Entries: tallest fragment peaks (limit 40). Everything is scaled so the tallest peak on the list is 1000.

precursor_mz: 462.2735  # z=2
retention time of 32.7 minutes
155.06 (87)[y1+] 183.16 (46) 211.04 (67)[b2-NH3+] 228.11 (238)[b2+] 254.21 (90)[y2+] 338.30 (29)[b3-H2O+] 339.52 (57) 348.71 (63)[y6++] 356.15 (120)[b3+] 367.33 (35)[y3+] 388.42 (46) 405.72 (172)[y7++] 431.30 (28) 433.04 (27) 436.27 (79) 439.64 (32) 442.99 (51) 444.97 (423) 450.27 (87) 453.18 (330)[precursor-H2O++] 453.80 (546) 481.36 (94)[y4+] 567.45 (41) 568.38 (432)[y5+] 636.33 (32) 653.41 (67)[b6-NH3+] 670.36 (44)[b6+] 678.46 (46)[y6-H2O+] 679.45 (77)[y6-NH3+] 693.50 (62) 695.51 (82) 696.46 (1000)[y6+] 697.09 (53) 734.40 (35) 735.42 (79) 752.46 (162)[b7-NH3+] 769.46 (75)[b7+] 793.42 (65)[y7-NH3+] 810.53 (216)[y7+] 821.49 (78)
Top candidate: LNQSNLVK(+8) 99%
Mods: a heavy SILAC label on K8; Calculated mass: 922.5327 Da; Error: -0.3 ppm; Source protein: Phosphoribosylamine--glycine ligase (purD, P65895); Taxon: Staphylococcus aureus

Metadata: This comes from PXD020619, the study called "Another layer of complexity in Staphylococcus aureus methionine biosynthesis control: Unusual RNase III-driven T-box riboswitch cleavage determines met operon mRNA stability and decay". Biological source: Staphylococcus aureus subsp. aureus str. Newman. Enzyme: trypsin. Which fragmentation method? CID. MS2 resolution: low (0.5 m/z tolerance).